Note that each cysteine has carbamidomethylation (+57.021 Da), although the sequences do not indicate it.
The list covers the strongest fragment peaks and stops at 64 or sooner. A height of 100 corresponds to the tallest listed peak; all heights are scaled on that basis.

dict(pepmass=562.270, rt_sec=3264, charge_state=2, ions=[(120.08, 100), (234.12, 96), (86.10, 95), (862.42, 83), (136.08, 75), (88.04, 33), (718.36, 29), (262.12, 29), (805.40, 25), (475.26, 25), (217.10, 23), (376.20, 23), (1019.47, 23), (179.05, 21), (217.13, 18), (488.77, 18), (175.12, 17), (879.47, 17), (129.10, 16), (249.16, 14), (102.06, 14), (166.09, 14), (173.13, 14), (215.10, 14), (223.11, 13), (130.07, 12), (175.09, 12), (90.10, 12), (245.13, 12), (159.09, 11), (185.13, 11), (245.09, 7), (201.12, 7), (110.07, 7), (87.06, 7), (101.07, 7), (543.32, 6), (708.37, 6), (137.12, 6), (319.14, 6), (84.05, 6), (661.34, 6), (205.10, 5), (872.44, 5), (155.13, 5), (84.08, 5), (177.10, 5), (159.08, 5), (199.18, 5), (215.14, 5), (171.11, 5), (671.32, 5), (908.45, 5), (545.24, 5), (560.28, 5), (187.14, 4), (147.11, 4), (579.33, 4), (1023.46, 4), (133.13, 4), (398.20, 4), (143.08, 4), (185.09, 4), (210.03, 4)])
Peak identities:
y1 +R: 175.12
y3 +SN: 376.20
y4 +V: 475.26
y5 +W: 661.34
y6 +G: 718.36
y7 +S: 805.40
y8 +G: 862.42
b2 +NF: 262.12
b3 +G: 319.14
b2-NH3: 245.09
a1: 87.06
a2: 234.12
int(FG-CO): 177.10
int(FG): 205.10
imm. F: 120.08
imm. W: 159.09
Peptide candidates: {"NFGSGWVSNR": "firm"}
Mods: none; Calculated monoisotopic mass: 1122.5207 Da; Share of listed intensity explained: 43%; Protein: Protein SCAF11 (SCAF11, Q99590); Residues: 1062-1071; Species: Homo sapiens; Observed mass: 1122.525 Da; Residues whose order the peaks leave open: N1-F2, S8-N9

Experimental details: Species sampled: Homo sapiens. Sample details: material: cultured cells; fraction: HILIC fraction 09. Peptides were produced with trypsin as the protease. Precursors were fragmented using HCD.